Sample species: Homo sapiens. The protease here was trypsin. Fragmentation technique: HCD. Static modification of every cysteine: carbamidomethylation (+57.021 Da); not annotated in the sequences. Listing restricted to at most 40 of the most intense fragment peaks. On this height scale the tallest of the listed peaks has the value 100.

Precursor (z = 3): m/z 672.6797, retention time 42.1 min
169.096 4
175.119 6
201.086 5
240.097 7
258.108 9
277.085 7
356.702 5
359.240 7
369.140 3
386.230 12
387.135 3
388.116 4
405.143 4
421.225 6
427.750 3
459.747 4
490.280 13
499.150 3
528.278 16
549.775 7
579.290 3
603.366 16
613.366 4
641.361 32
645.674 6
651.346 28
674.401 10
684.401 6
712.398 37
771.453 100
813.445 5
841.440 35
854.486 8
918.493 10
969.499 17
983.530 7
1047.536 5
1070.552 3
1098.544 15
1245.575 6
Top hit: REIEIAEQEM[Oxidation]PALMALR (confidence 0.99)
PTMs: oxidation on M10 | Monoisotopic mass: 2015.0180 Da | Error: -0.4 ppm | Protein's organism: Homo sapiens
Peak identities:
  169.096 internal PA
  175.119 y1+
  201.086 internal AE
  240.097 internal EQ-H2O
  258.108 internal EQ
  277.085 internal EM[Oxidation]
  356.702 b6++
  359.240 y3+
  386.230 y7++
  387.135 internal QEM[Oxidation]-H2O
  405.143 internal QEM[Oxidation]
  421.225 b7++
  427.750 y8-CH4SO++
  459.747 y8++
  490.280 y4+
  528.278 b4+
  549.775 b9++
  579.290 y10-H2O++
  603.366 y5+
  613.366 a5+
  641.361 b5+
  651.346 prec-CH4SO+++
  674.401 y6+
  684.401 a6+
  712.398 b6+
  771.453 y7+
  813.445 a7+
  841.440 b7+
  854.486 y8-CH4SO+
  918.493 y8+
  969.499 b8+
  983.530 y9-CH4SO+
  1047.536 y9+
  1070.552 a9+
  1098.544 b9+
  1245.575 b10+